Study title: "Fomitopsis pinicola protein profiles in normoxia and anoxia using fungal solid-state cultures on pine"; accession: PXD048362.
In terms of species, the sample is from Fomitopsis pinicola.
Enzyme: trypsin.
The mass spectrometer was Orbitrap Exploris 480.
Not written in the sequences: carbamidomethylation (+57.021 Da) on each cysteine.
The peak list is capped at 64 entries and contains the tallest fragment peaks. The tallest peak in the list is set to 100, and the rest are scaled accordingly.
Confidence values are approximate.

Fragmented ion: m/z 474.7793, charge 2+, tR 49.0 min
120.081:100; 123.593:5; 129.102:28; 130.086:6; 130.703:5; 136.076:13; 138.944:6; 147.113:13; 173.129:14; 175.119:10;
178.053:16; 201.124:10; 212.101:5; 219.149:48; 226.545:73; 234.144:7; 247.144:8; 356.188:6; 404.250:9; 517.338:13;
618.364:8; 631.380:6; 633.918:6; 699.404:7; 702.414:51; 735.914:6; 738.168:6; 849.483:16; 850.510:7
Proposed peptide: VFANLGLSK - high
Molecular formula: C44H73N11O12 | Calculated mass: 947.5440 Da | Intensity explained: 65% | Backbone bonds with an ion: 7 of 8 | Residues whose order the peaks leave open: G6-L7
Matched peaks: 120.081 -> Imm-F, 129.102 -> y1-H2O, 130.086 -> y1-NH3, 147.113 -> y1, 173.129 -> LS-CO internal, 201.124 -> LS internal, 219.149 -> a2, 234.144 -> y2, 247.144 -> b2, 404.250 -> y4, 517.338 -> y5, 631.380 -> y6, 702.414 -> y7, 849.483 -> y8